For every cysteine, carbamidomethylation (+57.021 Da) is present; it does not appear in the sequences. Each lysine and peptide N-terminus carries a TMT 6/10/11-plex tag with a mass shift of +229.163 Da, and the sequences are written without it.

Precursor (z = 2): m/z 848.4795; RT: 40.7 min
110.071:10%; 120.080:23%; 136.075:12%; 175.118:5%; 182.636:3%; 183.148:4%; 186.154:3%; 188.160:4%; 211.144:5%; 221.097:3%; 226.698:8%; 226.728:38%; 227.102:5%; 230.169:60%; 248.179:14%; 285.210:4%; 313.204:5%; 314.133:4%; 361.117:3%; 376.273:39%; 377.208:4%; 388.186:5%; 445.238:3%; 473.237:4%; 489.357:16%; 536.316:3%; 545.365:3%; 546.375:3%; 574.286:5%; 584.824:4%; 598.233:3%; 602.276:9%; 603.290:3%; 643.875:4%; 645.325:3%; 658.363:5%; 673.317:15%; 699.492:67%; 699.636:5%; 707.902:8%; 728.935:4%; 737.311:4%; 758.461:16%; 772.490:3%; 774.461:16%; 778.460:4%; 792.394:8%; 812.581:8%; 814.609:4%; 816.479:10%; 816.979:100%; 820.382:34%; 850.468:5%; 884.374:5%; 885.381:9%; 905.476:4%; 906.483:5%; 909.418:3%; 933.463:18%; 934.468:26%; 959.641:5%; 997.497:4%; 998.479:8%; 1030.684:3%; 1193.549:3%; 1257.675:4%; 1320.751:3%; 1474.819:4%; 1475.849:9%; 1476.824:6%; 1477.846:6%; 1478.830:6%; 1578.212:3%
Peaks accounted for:
120.080 → imm F
230.169 → intact tag
361.117 → int(CEA)
376.273 → y1
377.208 → b1
473.237 → b2-CH4SO
489.357 → y2
602.276 → b3-CH4SO
603.290 → b3-CH4SO isotope
673.317 → b4-CH4SO
699.492 → y4
737.311 → b4
812.581 → y5
816.479 → parent-CH4SO++
820.382 → b5-CH4SO
884.374 → b5
933.463 → b6-CH4SO
959.641 → y6
1030.684 → y7
Interpretation: M(+15.99)CEAFIPLLK
Conf.: 0.99
Molecular formula: C72[13C]8H132N14[15N]2O19S2; Calculated mass: 1694.9505 Da; Mass error: -3.6 ppm; Intensity explained: 43%; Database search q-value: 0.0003; Measured neutral mass: 1694.944 Da; Stretches of unproven order: C2-E3, P7-L8

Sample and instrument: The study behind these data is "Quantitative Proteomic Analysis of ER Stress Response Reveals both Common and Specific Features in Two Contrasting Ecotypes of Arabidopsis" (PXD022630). In terms of species, the sample is from Arabidopsis thaliana. The sample: material: whole seedlings. Enzyme used for proteolysis: trypsin. Acquired on Q Exactive with HCD.